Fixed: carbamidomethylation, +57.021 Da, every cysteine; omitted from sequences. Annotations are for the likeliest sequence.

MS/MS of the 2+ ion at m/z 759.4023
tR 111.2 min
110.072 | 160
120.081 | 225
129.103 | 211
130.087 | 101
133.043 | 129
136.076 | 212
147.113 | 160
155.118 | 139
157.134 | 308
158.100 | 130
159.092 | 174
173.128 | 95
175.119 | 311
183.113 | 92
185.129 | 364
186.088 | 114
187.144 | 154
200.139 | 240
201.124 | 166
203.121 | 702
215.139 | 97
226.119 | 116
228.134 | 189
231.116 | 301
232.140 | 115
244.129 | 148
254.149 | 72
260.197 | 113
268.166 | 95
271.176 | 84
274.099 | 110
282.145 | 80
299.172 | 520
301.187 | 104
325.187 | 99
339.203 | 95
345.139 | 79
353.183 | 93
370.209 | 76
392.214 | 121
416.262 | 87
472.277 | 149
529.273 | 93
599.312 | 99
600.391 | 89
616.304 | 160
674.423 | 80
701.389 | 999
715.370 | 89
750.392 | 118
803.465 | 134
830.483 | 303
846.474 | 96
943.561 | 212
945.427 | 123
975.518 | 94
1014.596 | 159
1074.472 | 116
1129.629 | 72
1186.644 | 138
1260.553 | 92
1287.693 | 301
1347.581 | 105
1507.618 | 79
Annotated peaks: [(175.12, "y1+"), (203.12, "a2+"), (231.12, "b2+"), (232.14, "y2+"), (345.14, "int(TGDA)"), (416.26, "y4+"), (472.28, "y9++"), (600.39, "y6+"), (750.39, "prec-H2O++"), (830.48, "y8+"), (943.56, "y9+"), (1014.60, "y10+"), (1129.63, "y11+"), (1186.64, "y12+"), (1287.69, "y13+")]
Best match: MVTGDALETALAIGR - almost certain
Precursor mass error: -1.2 ppm
Explained intensity: 29%
Source protein: Calcium-transporting ATPase type 2C member 2 (Atp2c2, A7L9Z8)
Taxon: Mus musculus
Neutral mass: 1516.790 Da
Order not fixed by the main ion series: M1-V2, E8-T9, A10-L11, A12-I13
Probably mixed in: LANLAATICSWEDDVSHSSAK, 3+, precursor 759.03. Ions: y1+ 147.11, b2+ 185.13, b3+ 299.17, y4+ 392.21, y5+ 529.27, y6+ 616.30, y7+ 715.37, y9+ 945.43, y10+ 1074.47, y11+ 1260.55, y12+ 1347.58, y13+ 1507.62

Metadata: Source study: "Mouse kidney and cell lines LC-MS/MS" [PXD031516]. In terms of species, the sample is from Mus musculus. Recorded for this sample: genotype: wild type. The protease used was trypsin. The experiment used HCD for fragmentation.